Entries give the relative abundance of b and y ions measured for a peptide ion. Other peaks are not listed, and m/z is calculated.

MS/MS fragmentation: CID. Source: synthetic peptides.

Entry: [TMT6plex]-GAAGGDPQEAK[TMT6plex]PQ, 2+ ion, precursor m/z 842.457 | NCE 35
658.336(100) b6+
720.896(79) b11++
1026.578(70) y7+
672.424(7) y4+
1012.490(7) b9+
1083.527(5) b10+
429.266(4) b3+
1440.785(4) b11+
755.389(3) b7+
769.422(3) b12++
801.467(3) y5+
1255.648(3) y10+
358.229(2) b2+
486.287(2) b4+
543.309(2) b5+
601.387(2) y3+
883.447(2) b8+
1326.685(2) y11+
287.192(1) b1+
1141.605(1) y8+
1198.627(1) y9+
1397.722(1) y12+

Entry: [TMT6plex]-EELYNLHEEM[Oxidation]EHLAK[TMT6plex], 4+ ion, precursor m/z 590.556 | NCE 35
447.313(100) y2+
684.843(66) y9++
560.397(47) y3+
601.339(47) b3+
600.608(40) b12+++
616.313(36) y8++
376.276(34) y1+
878.446(32) b5+
629.319(30) b8++
456.897(26) y9+++
638.303(23) b13+++
764.403(23) b4+
798.406(23) y11++
991.530(23) b6+
564.798(21) b7++
831.880(19) b11++
900.409(19) b12++
551.792(17) y7++
661.982(17) b14+++
741.385(17) y10++
488.255(13) b2+
532.607(13) y11+++
992.470(13) b14++
487.271(11) y6++
494.592(11) y10+++
693.841(11) b9++
697.456(9) y4+
767.358(9) b10++
349.232(6) y4++
359.213(6) b1+
624.656(6) y13+++
667.670(6) y14+++
413.753(2) y5++
973.534(2) y6+

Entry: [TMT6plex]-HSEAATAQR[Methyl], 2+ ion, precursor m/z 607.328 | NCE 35
847.427(100) y8+
583.304(47) b3+
631.352(42) y6+
1025.521(42) b8+
367.229(34) b1+
760.395(26) y7+
725.378(24) b5+
560.315(22) y5+
826.426(17) b6+
654.341(16) b4+
897.463(16) b7+
189.135(12) y1+
413.716(12) b6++
454.261(10) b2+
327.674(9) b4++
449.235(8) b7++
513.264(8) b8++
489.278(7) y4+
363.193(6) b5++
424.217(5) y8++
388.230(3) y3+
317.193(2) y2+

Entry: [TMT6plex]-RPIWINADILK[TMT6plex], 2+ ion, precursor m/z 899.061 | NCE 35
1195.678(100) b8+
602.444(81) y3+
1411.851(46) y10+
376.276(32) y1+
598.343(19) b8++
386.271(17) b1+
1421.847(15) b10+
489.360(14) y2+
788.508(14) y5+
1201.714(10) y8+
717.471(8) y4+
1308.763(8) b9+
1015.635(7) y7+
596.408(5) b3+
601.361(5) y8++
654.885(5) b9++
782.487(5) b4+
1009.614(5) b6+
1080.652(5) b7+
711.427(3) b10++
902.551(3) y6+

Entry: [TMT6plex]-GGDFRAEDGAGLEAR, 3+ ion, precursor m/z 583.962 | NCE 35
646.323(100) y12++
459.240(49) b3+
752.865(29) b13++
539.262(15) b8++
673.363(13) y7+
246.156(8) y2+
788.390(4) y8+
688.344(3) b12++
381.708(1) b5++
481.748(1) b7++
545.304(1) y5+
631.802(1) b11++
988.469(1) y10+

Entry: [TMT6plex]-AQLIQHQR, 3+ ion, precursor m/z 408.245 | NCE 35
542.350(100) b3+
568.295(90) y4+
440.236(54) y3+
429.266(34) b2+
303.178(22) y2+
655.434(22) b4+
175.119(14) y1+
341.193(13) y5++
460.779(13) b6++
397.735(12) y6++
220.622(11) y3++
284.651(10) y4++
524.809(10) b7++
783.493(10) b5+
461.764(6) y7++
681.379(6) y5+
301.207(2) b1+

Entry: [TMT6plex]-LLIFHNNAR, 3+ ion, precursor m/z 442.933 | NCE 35
474.242(100) y4+
569.422(75) b3+
306.154(67) y5++
716.491(63) b4+
611.301(48) y5+
456.338(33) b2+
379.688(26) y6++
360.199(18) y3+
427.279(15) b5++
541.321(13) b7++
576.840(12) b8++
484.300(11) b6++
758.369(10) y6+
343.254(8) b1+
175.119(4) y1+
246.156(3) y2+
492.772(3) y8++

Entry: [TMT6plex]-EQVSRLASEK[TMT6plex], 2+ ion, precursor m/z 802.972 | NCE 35
623.869(100) y9++
376.276(48) y1+
1229.669(38) b9+
776.472(32) y5+
615.338(26) b9++
663.387(18) y4+
592.350(17) y3+
487.271(15) b2+
829.473(14) b5+
359.213(13) b1+
586.340(13) b3+
1246.732(10) y9+
1013.594(9) b7+
1019.605(9) y7+
505.318(8) y2+
673.372(8) b4+
1100.626(8) b8+
1118.673(8) y8+
559.840(6) y8++
932.573(5) y6+
942.557(5) b6+
510.306(3) y7++
415.240(2) b5++
471.782(2) b6++
507.301(2) b7++
550.817(2) b8++

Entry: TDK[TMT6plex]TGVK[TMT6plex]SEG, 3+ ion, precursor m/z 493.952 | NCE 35
453.758(100) y7++
594.871(70) b7++
649.372(37) y4+
416.242(26) b6++
632.387(16) y8++
638.387(15) b8++
574.340(14) b3+
217.082(13) b2+
403.234(13) y6++
292.114(8) y3+
366.708(8) b5++
374.724(8) y5++
675.387(8) b4+
338.197(5) b4++
748.440(5) y5+
805.462(5) y6+
325.190(3) y4++
689.901(3) y9++
831.477(3) b6+
205.082(2) y2+
287.674(2) b3++
732.409(2) b5+
702.909(1) b9++

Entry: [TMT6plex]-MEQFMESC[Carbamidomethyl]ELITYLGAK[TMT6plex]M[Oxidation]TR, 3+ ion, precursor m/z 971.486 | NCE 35
944.497(100) y14++
1025.463(67) b6+
765.380(50) b4+
896.421(33) b5+
908.518(33) y6+
1112.495(33) b7+
1401.569(33) b9+
490.253(17) b2+
618.312(17) b3+
851.497(17) y5+
1245.628(17) b17++
1276.623(17) y19++
1285.714(17) y9+
1514.653(17) b10+

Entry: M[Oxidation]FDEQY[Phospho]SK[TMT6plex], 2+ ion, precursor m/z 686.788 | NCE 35
463.308(100) y2+
706.337(74) y3+
376.276(48) y1+
539.736(35) y6++
539.181(28) b4+
410.138(24) b3+
1078.466(23) y6+
295.111(22) b2+
667.239(17) b5+
834.396(12) y4+
910.269(12) b6+
613.271(6) y7++
482.223(5) y5++
417.702(4) y4++
963.439(4) y5+
997.301(3) b7+

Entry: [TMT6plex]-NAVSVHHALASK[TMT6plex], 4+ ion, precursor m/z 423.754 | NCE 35
410.570(100) b10+++
589.846(92) y9++
386.891(75) b9+++
579.833(69) b9++
415.250(64) b2+
523.291(57) b8++
463.308(55) y2+
376.276(39) y1+
534.345(39) y3+
615.351(33) b10++
232.158(19) y2++
267.676(19) y3++
496.796(19) y7++
393.566(18) y9+++
439.581(17) b11+++
514.319(17) b3+
487.772(13) b7++
349.196(11) b8+++
546.330(10) y8++
364.556(7) y8+++
601.351(7) b4+
188.642(6) y1++
359.737(3) y5++
450.268(3) y11+++
700.419(3) b5+
324.218(2) y4++
325.517(2) b7+++
344.213(2) b1+
428.266(2) y6++
647.429(2) y4+
285.846(1) y6+++
658.867(1) b11++
718.466(1) y5+